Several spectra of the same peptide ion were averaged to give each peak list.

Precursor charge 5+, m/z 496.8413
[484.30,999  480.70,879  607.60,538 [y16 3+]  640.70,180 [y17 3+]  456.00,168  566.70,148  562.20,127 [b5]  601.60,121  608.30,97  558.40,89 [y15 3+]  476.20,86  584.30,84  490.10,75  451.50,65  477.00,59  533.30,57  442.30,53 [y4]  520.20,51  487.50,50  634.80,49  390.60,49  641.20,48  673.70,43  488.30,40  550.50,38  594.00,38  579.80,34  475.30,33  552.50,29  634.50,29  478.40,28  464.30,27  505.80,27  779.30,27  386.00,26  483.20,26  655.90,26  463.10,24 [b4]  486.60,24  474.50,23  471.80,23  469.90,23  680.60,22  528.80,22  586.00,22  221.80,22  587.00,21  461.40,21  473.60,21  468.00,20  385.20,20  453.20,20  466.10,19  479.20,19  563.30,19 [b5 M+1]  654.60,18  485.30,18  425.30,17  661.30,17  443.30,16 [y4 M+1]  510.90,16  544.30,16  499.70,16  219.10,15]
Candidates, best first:
1. M[Oxidation]ADEVVFDHLHATAYQGHPLGR: almost certain, 99%
Mods: oxidation on M1; Chemical formula: C109H162N32O33S; Theoretical neutral mass: 2479.1703 Da; Share of listed intensity explained: 21%; Bonds covered: 5 of 21; Source protein: Probable mitochondrial-processing peptidase subunit beta (qcr1, Q9P7X1); Species: Schizosaccharomyces pombe; Residues whose order the peaks leave open: M1-E4, D8-H18, P19-R22

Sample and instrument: The origin of the sample is Schizosaccharomyces pombe. Precursor fragmentation: CID. MS2 resolution: low (0.5 m/z tolerance).